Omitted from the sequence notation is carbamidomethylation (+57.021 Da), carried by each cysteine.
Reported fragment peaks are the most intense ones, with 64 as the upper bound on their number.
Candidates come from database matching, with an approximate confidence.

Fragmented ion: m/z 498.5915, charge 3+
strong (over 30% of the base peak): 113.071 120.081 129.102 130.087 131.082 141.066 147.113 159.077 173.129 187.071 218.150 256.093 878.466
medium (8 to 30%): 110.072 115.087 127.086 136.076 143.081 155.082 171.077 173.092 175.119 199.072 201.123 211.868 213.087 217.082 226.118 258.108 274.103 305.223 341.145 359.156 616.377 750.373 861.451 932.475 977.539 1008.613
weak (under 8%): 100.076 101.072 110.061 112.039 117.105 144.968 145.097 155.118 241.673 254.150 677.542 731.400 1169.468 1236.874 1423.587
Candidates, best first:
1) GTDAATVFDRLEAK [0.99]
Elemental formula: C64H104N18O23; Calculated mass: 1492.7522 Da; Mass error: +0.3 ppm; Share of listed intensity explained: 71%; Cleavages seen: 8 of 13; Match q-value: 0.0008; Protein: Type II toxin-antitoxin system ParD family antitoxin (PHG171, Q7WXG3); Location: 63-76; Protein's organism: Cupriavidus necator
Annotation: y1 (147.113), y2 (218.150), y5 (616.377), y6 (731.400), y7 (878.466), y8 (977.539), b2 (159.077), b3 (274.103), y1-H2O (129.102), y1-NH3 (130.087), y2-NH3 (201.123), y7-NH3 (861.451), b2-H2O (141.066), b3-H2O (256.093), a2 (131.082), internal AA-CO (115.087), internal AA (143.081), internal AT-CO (145.097), internal AT-H2O (155.082), internal AT (173.092), internal DA (187.071), internal TD-H2O (199.072), internal TD (217.082), internal DAA (258.108), internal TDAA (359.156), immonium F (120.081)

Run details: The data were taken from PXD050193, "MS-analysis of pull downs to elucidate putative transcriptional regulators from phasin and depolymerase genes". This one is from Cupriavidus necator H16. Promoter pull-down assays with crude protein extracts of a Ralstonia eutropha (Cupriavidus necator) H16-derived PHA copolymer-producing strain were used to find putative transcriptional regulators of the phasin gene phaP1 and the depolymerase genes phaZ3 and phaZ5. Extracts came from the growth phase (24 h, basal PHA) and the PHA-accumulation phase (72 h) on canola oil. The sample: strain: Re2058/pCB113 (derived from H16); material: promoter pull-down eluate from crude protein extract; medium: mineral salts medium with canola oil and urea; treatment: promoter DNA pull-down. Cleavage enzyme: trypsin. Instrument used: Q Exactive HF. The peak lists were processed by MaxQuant, which moves fragments of known charge to their 1+ m/z.